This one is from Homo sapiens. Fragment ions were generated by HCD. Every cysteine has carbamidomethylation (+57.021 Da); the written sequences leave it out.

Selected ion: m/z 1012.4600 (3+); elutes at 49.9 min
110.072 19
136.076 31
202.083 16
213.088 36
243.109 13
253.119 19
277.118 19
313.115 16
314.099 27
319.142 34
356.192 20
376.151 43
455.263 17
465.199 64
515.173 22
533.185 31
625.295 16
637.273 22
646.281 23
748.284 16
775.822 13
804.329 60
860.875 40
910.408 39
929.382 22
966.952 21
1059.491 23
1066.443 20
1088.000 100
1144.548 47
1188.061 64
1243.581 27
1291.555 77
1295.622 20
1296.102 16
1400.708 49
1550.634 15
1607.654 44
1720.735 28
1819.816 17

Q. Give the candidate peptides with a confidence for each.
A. DSENSQSLGGQIVLGGSDPQHYEGNFHY
Estimated confidence: 99%
Close rivals: none

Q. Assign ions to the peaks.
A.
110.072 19 imm H
136.076 31 imm Y
202.083 16 internal NS
213.088 36 internal DP
243.109 13 internal GGQ
253.119 19 unassigned
277.118 19 unassigned
313.115 16 unassigned
314.099 27 b3-H2O
319.142 34 y2
356.192 20 internal LGGQ
376.151 43 unassigned
455.263 17 unassigned
465.199 64 y7^2
515.173 22 b5-H2O
533.185 31 b5
625.295 16 unassigned
637.273 22 y5
646.281 23 y10^2
748.284 16 b7
775.822 13 y13^2
804.329 60 y14^2
860.875 40 y15^2
910.408 39 y16^2
929.382 22 y7
966.952 21 y17^2
1059.491 23 y19^2
1066.443 20 y8
1088.000 100 y20^2
1144.548 47 y21^2
1188.061 64 y22^2
1243.581 27 y23-NH3^2
1291.555 77 y10
1295.622 20 unassigned
1296.102 16 unassigned
1400.708 49 unassigned
1550.634 15 y13
1607.654 44 y14
1720.735 28 y15
1819.816 17 y16